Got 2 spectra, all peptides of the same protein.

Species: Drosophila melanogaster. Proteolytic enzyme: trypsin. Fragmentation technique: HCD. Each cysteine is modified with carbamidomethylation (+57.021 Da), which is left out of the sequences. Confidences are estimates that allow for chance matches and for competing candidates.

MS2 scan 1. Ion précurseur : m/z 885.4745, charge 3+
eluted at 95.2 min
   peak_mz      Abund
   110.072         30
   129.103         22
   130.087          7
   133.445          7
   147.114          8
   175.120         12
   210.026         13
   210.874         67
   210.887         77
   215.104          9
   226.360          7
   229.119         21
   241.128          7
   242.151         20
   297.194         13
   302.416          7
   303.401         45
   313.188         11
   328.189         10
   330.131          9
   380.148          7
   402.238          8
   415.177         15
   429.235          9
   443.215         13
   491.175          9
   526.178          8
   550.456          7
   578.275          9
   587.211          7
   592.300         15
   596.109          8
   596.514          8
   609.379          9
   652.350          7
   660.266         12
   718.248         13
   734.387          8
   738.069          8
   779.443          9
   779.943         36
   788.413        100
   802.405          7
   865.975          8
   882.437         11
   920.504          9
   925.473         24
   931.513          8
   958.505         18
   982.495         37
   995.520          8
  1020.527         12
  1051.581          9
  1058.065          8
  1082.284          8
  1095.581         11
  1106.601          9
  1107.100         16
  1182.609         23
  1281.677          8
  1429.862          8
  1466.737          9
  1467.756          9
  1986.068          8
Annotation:
y1 +R 175.120
y6 578.275
y8 +PI 788.413
y9 +H 925.473
y10 +G 982.495
y11 +I 1095.581
y12 +S 1182.609
y13 +V 1281.677
y20++ 958.505
y22++ +AK 1058.065
y23++ +P 1106.601
b2 +LD 229.119
b3 +V 328.189
b4 +D 443.215
b10 1051.581
int(PAK) 297.194
int(VNV) 313.188
int(DVD) 330.131
int(PAKVNV) 609.379
imm H 110.072
y23++ iso1 1107.100
Putative peptide: LDVDPAKVNVHGGAVSIGHPIGMSGAR (99%)

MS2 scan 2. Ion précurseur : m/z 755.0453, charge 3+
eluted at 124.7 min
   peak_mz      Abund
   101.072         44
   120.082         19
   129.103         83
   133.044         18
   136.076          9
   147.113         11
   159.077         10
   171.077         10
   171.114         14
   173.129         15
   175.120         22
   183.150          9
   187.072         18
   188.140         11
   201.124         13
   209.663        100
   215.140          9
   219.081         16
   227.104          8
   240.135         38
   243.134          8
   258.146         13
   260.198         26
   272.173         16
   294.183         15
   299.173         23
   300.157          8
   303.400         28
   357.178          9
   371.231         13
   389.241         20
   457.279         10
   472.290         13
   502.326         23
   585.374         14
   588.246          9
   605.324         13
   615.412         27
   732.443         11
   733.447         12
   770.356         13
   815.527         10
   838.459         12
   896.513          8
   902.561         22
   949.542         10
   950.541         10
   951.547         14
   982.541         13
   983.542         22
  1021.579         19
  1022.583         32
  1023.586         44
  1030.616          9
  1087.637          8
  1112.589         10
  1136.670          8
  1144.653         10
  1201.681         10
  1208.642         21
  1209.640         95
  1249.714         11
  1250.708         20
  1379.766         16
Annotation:
y2 +KL 260.198
y3 +E 389.241
y4 +I 502.326
y5 +L 615.412
y7 +SI 815.527
y8 +S 902.561
y10 +GA 1030.616
y11 +G 1087.637
y12 +G 1144.653
y13 +G 1201.681
b2 +GE 187.072
b3 +L 300.157
b4 +G 357.178
b6 +CA 588.246
y3-H2O 371.231
b8-H2O 770.356
a2 159.077
imm C(cam) 133.044
Putative peptide: GELGCASICNGGGGASSILIEKL (99%)

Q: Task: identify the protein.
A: Acetyl-CoA acetyltransferase 1, isoform A (Acat1, Q9W3N9).

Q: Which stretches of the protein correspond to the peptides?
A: LDVDPAKVNVHGGAVSIGHPIGMSGAR (350-376), GELGCASICNGGGGASSILIEKL (388-410).

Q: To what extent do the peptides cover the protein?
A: 50 of 410 residues; coverage 12%.